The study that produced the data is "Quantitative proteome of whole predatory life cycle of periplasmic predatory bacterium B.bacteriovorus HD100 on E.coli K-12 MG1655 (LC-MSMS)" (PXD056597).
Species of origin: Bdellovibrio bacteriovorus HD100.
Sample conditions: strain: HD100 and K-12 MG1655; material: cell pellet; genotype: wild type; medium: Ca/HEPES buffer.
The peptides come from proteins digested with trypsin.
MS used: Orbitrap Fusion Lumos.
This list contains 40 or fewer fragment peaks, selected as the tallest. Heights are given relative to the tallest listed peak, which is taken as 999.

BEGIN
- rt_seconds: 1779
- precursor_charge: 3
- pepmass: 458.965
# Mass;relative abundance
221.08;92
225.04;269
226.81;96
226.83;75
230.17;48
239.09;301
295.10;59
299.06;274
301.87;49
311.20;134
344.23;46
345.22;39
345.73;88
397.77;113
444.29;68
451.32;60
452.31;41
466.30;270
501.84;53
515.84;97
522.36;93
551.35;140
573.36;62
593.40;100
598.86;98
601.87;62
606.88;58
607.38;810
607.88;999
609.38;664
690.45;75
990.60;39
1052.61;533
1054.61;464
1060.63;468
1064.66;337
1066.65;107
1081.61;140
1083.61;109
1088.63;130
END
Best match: [TMTpro]-GK[TMTpro]HVAVR
P(correct): 90%
Modified residues: a TMTpro tag on the N-terminus and a TMTpro tag on K2
Calculated monoisotopic mass: 1373.8752 Da
Bond coverage: 4 of 6
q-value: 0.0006
Species: Bdellovibrio bacteriovorus
Neutral mass: 1373.873 Da
Fragment matches: b_3++ at 466.30 | b_5++ at 551.35 | b_2++ at 397.77 | b_4++ at 515.84 | y_4 at 444.29 | y_3 at 345.22